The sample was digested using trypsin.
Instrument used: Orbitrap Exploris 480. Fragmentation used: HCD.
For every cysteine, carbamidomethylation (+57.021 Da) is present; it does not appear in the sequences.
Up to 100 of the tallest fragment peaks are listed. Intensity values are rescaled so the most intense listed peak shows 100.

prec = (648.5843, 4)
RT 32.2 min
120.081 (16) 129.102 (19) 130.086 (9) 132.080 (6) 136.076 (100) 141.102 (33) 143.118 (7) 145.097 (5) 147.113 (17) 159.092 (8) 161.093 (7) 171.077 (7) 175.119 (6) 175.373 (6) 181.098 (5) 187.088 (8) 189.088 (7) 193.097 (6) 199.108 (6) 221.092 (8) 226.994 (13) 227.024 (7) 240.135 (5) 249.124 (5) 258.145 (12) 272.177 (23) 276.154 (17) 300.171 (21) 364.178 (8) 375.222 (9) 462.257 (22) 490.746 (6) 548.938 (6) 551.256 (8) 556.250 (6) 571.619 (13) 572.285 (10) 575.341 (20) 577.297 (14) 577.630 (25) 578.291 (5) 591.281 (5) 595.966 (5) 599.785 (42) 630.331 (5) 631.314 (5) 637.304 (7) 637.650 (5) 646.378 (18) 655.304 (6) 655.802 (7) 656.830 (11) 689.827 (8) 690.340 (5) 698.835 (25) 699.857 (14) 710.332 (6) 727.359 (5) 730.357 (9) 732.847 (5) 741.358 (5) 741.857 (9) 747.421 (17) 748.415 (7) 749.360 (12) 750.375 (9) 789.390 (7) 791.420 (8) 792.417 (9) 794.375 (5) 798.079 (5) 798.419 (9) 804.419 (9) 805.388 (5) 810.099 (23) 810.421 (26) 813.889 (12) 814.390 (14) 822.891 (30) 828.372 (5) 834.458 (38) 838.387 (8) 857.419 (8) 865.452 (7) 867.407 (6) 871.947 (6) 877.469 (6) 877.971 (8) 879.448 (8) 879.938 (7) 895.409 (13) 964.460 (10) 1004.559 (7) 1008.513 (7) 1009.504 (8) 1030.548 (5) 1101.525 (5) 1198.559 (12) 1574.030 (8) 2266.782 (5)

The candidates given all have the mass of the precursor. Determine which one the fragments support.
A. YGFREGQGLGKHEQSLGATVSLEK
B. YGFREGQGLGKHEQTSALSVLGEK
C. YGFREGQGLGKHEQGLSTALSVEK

C: YGFREGQGLGKHEQGLSTALSVEK. Count of matched b and y ions: 15 for A, 13 for B and 22 for C.

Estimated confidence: 99%
Ion assignments: 136.076 (Imm-Y), 834.458 (y8), 822.891 (b15 2+), 810.099 (y23 3+), 462.257 (y4), 575.341 (y5), 129.102 (y1-H2O), 646.378 (y6), 147.113 (y1), 747.421 (y7), 276.154 (y2), 120.081 (Imm-F), 814.390 (b15-NH3 2+), 699.857 (y13 2+), 895.409 (b8), 813.889 (b15-H2O 2+), 258.145 (y2-H2O), 656.830 (b12-H2O 2+), 964.460 (b18-H2O 2+), 792.417 (y15 2+), 130.086 (y1-NH3), 375.222 (y3), 730.357 (b13 2+), 877.971 (y17 2+ M+1), 879.448 (b16 2+), 221.092 (b2), 838.387 (b7), 161.093 (int(ST-CO)), 1004.559 (y10), 171.077 (int(ST-H2O)), 189.088 (int(ST)), 710.332 (b6), 193.097 (a2), 548.938 (b15 3+), 867.407 (a8), 877.469 (y17 2+), 794.375 (b14 2+)